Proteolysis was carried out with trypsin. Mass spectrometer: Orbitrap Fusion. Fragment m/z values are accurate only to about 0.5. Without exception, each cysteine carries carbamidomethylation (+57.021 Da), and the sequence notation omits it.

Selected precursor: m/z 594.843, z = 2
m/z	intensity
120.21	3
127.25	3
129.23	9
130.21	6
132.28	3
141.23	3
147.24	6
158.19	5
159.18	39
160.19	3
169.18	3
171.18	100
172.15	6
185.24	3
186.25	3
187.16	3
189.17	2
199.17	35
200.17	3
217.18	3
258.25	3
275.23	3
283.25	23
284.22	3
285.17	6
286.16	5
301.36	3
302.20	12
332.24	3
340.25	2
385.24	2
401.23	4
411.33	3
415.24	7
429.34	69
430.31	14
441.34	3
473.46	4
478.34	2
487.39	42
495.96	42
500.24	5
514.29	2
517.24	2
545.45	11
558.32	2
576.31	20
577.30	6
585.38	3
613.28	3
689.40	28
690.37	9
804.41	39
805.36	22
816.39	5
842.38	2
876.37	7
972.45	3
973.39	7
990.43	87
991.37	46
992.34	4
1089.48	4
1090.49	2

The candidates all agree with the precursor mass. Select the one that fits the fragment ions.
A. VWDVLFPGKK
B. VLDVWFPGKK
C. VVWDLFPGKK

Answer: C, VVWDLFPGKK.

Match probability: 99%
Fragment ions: y_1 at 147.24 | y_2 at 275.23 | y_3 at 332.24 | y_4 at 429.34 | y_5 at 576.31 | y_6 at 689.40 | y_7 at 804.41 | y_8 at 990.43 | y_8(2+) at 495.96 | y_9 at 1089.48 | y_9(2+) at 545.45 | b_2 at 199.17 | b_3 at 385.24 | b_4 at 500.24 | b_5 at 613.28 | y_4-H2O at 411.33 | y_5-H2O at 558.32 | y_8-H2O at 972.45 | y_8-NH3 at 973.39 | a_2 at 171.18 | y_1-H2O or y_2-H2O(2+) at 129.23 | immonium F at 120.21 | immonium W at 159.18 | y_4 13C at 430.31 | y_5 13C at 577.30 | y_6 13C at 690.37 | y_7 13C at 805.36 | y_8 13C at 991.37 | y_9 13C at 1090.49